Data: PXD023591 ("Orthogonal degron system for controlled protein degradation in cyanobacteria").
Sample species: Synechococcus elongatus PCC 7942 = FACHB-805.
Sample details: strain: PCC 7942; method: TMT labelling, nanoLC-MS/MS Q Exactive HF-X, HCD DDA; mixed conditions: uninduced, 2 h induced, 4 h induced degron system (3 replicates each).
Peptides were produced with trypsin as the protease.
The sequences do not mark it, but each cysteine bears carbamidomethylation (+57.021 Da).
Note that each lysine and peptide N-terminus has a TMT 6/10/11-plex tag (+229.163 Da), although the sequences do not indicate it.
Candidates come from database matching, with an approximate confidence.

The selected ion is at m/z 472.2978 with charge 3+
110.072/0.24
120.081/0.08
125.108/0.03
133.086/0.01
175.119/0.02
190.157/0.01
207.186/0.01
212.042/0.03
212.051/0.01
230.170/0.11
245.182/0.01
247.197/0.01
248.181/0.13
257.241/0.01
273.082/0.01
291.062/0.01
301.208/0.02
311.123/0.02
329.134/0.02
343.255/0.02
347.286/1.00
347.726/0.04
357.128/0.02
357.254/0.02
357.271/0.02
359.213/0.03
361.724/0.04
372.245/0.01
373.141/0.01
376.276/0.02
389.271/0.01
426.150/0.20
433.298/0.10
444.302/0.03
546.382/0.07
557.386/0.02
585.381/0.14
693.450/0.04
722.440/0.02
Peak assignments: Imm-H = 110.072, b3 = 585.381, intact tag = 230.170, y2 = 433.298, Imm-F = 120.081, y3 = 546.382, y4 = 693.450, b4++ = 361.724, a2 = 444.302, b1 = 343.255, a3 = 557.386, y1 = 376.276, b4 = 722.440
Likeliest peptide: LELHFLGK
Reliability: high
Modified residues: only the fixed ones; Calculated mass: 1413.8750 Da; Precursor mass error: -2.4 ppm; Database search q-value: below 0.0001